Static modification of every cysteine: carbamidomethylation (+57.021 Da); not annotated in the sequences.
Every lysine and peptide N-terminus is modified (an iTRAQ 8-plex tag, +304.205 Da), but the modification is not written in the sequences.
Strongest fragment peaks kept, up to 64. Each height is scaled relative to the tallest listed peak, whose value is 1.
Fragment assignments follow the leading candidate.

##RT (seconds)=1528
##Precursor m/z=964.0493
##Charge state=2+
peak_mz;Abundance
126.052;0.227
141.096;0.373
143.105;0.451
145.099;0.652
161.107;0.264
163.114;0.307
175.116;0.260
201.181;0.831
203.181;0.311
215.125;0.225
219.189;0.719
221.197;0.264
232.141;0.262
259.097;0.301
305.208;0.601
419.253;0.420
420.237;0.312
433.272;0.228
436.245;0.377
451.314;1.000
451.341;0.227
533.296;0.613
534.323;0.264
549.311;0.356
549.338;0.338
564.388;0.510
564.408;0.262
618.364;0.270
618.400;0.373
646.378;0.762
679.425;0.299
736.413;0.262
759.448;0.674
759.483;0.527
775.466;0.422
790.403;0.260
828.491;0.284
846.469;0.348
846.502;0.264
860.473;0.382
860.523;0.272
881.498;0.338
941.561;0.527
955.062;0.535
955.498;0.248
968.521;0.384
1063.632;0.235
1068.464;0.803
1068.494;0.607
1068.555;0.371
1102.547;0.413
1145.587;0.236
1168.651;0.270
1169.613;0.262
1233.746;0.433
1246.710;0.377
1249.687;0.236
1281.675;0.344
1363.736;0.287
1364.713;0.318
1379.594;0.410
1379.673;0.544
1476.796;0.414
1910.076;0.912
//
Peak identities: {"451.314": "y1 +K", "564.408": "y2 +L", "679.425": "y3 +D", "881.498": "y5 +SD", "968.521": "y6 +S", "1168.651": "y8 +SI", "419.253": "b1 +N", "533.296": "b2 +N", "646.378": "b3 +L", "846.502": "b5 +LS", "1476.796": "b11", "828.491": "b5-H2O", "941.561": "b6-H2O", "955.062": "precursor-H2O++"}
Sequence: NNLLSISSDDLK [near certain, 99%]
Precursor error: -2.2 ppm; Matched intensity: 25%; Protein: Histidine--tRNA ligase, cytoplasmic (Ahy_B04g069120, A0A444ZBR3); Protein positions: 271-282; Taxon: Arachis hypogaea; Measured neutral mass: 1926.084 Da; Order not fixed by the main ion series: S8-D9

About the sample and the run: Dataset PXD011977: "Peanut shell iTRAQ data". The sample originates from Arachis hypogaea. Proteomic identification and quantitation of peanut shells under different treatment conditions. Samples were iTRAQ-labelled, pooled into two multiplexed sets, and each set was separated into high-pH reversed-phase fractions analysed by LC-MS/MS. Recorded for this sample: run type: fraction series; material: shell; extract: high-pH reversed-phase peptide fraction; itraq channels: mixed treatment conditions. The proteins had been digested by trypsin. Spectra from TripleTOF 5600.